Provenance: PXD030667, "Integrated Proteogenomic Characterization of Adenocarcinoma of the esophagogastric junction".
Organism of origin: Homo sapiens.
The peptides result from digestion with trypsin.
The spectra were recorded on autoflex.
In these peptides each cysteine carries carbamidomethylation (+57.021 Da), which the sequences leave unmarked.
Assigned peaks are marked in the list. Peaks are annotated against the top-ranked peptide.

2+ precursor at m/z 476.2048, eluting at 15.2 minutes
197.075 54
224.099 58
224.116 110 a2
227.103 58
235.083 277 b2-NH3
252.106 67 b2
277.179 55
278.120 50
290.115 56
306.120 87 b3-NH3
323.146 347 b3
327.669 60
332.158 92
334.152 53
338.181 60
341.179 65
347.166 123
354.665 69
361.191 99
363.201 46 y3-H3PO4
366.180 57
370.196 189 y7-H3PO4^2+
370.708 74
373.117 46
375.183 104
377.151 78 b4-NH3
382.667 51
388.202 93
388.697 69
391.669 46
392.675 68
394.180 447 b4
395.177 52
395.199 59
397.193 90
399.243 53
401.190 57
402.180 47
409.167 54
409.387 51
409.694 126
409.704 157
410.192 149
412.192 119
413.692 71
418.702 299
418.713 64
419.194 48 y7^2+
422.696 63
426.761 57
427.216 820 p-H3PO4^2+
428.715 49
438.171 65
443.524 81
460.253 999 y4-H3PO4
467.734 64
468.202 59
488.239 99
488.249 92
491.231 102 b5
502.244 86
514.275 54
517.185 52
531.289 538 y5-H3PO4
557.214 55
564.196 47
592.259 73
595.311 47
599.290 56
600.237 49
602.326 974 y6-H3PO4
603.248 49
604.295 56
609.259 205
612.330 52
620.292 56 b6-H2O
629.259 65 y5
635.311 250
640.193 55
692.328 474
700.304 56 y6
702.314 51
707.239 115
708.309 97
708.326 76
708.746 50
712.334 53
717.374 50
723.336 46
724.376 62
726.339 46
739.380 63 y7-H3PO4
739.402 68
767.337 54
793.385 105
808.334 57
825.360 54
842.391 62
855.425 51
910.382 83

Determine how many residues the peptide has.
8 residues long.

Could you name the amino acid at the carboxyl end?
K (lysine).

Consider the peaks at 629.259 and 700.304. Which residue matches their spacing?
The spacing of 71.045 matches alanine (A), whose residue mass is 71.037.

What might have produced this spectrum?
#1 NHAAPFS[Phospho]K, firm